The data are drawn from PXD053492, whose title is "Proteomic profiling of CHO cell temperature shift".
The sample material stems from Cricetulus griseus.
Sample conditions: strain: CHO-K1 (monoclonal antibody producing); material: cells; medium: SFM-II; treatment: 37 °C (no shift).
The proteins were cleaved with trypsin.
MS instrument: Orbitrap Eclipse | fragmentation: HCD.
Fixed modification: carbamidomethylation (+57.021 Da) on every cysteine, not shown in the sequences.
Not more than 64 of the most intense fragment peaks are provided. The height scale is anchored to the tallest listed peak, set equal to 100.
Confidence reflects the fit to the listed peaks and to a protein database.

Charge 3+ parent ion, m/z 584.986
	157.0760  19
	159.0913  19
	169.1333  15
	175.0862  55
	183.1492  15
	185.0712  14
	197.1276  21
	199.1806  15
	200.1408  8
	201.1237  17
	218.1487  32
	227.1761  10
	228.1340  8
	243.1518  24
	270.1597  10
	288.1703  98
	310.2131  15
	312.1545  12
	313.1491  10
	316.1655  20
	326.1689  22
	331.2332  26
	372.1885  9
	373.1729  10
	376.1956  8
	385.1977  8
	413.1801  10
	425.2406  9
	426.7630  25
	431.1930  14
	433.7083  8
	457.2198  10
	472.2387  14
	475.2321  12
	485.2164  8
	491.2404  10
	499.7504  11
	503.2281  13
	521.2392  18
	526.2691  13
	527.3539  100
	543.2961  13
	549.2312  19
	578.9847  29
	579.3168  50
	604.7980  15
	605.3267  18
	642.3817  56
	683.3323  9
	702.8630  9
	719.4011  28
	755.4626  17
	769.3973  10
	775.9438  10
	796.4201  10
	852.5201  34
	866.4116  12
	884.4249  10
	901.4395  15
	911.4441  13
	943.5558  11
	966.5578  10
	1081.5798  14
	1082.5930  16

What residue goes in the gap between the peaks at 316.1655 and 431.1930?
Between the peaks lies a gap of 115.0275, matching aspartate (D), for which the residue mass is 115.0269.

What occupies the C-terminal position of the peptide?
Lysine, i.e. K.

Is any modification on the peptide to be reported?
Yes, namely oxidation on W1.

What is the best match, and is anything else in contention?
W(+15.99)LDLKDNPLDPVLAK
Match confidence: probable
Alternatives: nothing close

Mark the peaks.
imm(W) 159.09, int PV-CO 169.13, a1 175.09, int PV 197.13, y2-H2O 200.14, y2-NH3 201.12, y2 218.15, a2 288.17, int PVL 310.21, int DPV 312.15, b2 316.17, int PLD 326.17, y3 331.23, b6-H2O^2 385.20, b3-H2O 413.18, int LDPV 425.24, y8^2 426.76, b3 431.19, int DLKD 472.24, b8-NH3^2 491.24, b8^2 499.75, b4-H2O 526.27, y5 527.35, precursor-H2O^3 578.98, precursor-NH3^3 579.32, b10-H2O^2 604.80, y6 642.38, b12-H2O^2 702.86, y13^2 719.40, y7 755.46, y14^2 775.94, y8 852.52, b7 901.44, y9 966.56, y10 1081.58

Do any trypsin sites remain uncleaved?
After K5; 1 in total.

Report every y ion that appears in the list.
y2, y3, y5, y6, y7, y8, y9, y10, y13 and y14.